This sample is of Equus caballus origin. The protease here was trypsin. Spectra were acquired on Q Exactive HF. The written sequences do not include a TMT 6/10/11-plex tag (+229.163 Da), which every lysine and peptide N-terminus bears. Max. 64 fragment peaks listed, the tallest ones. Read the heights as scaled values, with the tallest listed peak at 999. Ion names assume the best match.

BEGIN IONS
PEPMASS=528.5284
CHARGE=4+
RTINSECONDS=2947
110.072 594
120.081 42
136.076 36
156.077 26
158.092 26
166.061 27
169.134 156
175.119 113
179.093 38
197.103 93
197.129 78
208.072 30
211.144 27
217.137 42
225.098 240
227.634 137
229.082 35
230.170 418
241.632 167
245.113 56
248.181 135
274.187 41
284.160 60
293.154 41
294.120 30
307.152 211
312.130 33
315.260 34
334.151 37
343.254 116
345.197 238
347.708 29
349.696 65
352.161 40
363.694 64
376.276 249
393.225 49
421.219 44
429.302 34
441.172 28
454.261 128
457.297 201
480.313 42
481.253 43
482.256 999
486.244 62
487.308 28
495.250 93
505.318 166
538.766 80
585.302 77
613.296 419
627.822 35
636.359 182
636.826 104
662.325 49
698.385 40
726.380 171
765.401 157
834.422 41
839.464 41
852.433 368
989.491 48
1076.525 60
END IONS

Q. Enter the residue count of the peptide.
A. 14 residues long.

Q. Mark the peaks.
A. {"b2": 482.26, "imm(H)": 110.07, "b3": 613.30, "whole tag": 230.17, "y5": 852.43, "y1": 376.28, "internal-SH": 225.10, "b1": 345.20, "b3++": 307.15, "y3": 636.36, "b4": 726.38, "b2++": 241.63, "y2": 505.32, "y4": 765.40, "internal-PV-CO": 169.13, "a2": 454.26, "y9++": 636.83, "internal-SH-CO": 197.10, "y6++": 495.25, "y7++": 538.77, "internal-PV": 197.13, "a3": 585.30, "b4++": 363.69, "y6-H2O++": 486.24, "y7": 1076.53, "internal-PVS": 284.16, "y6": 989.49, "internal-PVSH": 421.22, "y5-H2O": 834.42, "b5": 839.46, "a4": 698.39, "y9-H2O++": 627.82, "internal-SHS": 312.13, "internal-SHS-H2O": 294.12, "internal-SHSE": 441.17, "y2-H2O": 487.31, "internal-IP": 211.14}

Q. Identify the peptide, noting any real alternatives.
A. DHMLIPVSHSEMEK, 99%

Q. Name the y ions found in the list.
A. y1, y2, y3, y4, y5, y6, y7 and y9.

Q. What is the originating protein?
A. Dimethylarginine dimethylaminohydrolase 1 (DDAH1, A0A3Q2GZF3), residues 309 to 322.

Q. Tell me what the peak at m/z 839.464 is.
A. Identity of m/z 839.464: b5 - the first 5 residues (DHMLI), charge 1+.

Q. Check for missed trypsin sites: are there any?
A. No missed sites.